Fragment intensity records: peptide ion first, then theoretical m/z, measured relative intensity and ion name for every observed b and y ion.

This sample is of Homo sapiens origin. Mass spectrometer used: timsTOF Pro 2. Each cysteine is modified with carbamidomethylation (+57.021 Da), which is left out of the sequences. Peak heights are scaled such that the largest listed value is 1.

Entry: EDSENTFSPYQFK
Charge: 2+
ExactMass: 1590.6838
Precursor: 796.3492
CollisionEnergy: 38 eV
MZ: [245.077, 294.181, 332.109, 422.240, 461.151, 575.194, 676.242, 682.356, 769.388, 823.310, 916.456, 1017.504, 1131.547, 1347.622]
h: [1.00, 0.51, 0.27, 0.31, 0.50, 0.29, 0.23, 0.49, 0.72, 0.24, 0.44, 0.32, 0.24, 0.23]
ion: ["b2", "y2", "b3", "y3", "b4", "b5", "b6", "y5", "y6", "b7", "y7", "y8", "y9", "y11"]

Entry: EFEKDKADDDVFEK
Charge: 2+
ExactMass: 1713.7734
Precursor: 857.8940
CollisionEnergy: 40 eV
MZ: [276.155, 406.161, 423.224, 522.292, 637.319, 649.283, 752.346, 777.378, 867.373, 938.410, 963.442, 1066.505, 1078.469, 1193.496]
h: [0.44, 0.67, 0.24, 0.85, 0.53, 0.42, 0.45, 0.41, 0.40, 1.00, 0.45, 0.70, 0.38, 0.41]
ion: ["y2", "b3", "y3", "y4", "y5", "b5", "y6", "b6", "y7", "y8", "b8", "y9", "b9", "b10"]

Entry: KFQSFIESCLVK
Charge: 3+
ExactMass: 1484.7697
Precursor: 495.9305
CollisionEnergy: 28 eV
MZ: [359.265, 491.261, 606.328, 638.330, 735.371, 751.414, 848.455]
h: [0.45, 1.00, 0.55, 0.70, 0.61, 0.43, 0.49]
ion: ["y3", "b4", "y5", "b5", "y6", "b6", "y7"]